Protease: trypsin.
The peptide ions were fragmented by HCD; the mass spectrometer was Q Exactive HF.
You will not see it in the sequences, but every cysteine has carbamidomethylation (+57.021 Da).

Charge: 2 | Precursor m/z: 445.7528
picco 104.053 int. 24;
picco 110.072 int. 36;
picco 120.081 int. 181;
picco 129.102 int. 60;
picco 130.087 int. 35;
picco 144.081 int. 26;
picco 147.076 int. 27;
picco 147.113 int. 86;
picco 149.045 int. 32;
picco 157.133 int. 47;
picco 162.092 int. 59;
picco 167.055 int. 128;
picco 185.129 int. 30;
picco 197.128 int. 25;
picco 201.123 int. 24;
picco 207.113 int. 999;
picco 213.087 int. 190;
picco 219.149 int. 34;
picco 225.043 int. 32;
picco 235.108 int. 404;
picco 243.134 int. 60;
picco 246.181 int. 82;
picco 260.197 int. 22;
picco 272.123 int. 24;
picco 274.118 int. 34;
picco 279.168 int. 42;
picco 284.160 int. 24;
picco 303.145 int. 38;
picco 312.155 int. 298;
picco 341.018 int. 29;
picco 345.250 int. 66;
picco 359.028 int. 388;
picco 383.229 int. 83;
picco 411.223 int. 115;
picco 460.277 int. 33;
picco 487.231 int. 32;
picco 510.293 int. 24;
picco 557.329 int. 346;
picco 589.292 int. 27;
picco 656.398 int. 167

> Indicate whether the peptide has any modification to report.
None.

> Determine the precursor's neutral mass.
In daltons, 889.491, from (m/z − 1.00728) × 2.

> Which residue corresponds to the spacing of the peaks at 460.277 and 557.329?
With a residue mass of 97.053, proline (P) matches the gap of 97.052.

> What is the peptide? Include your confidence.
SFVPDVVK (high)

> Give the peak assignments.
a2 (207.11), b2 (235.11), y5 (557.33), internal VPD (312.16), internal PD (213.09), Imm-F (120.08), y6 (656.40), internal VPDV (411.22), y1 (147.11), y2 (246.18), y3 (345.25), y1-H2O (129.10), y5++ (279.17), y1-NH3 (130.09), y4 (460.28), internal VP (197.13)

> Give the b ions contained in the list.
b2.

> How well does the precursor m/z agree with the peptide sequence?
The calculated value is m/z 445.7527, and the resulting error is +0.1 ppm.

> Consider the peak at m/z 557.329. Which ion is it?
m/z 557.329 = y5; the last 5 residues (PDVVK), charge 1+.

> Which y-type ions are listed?
y1, y2, y3, y4, y5 and y6.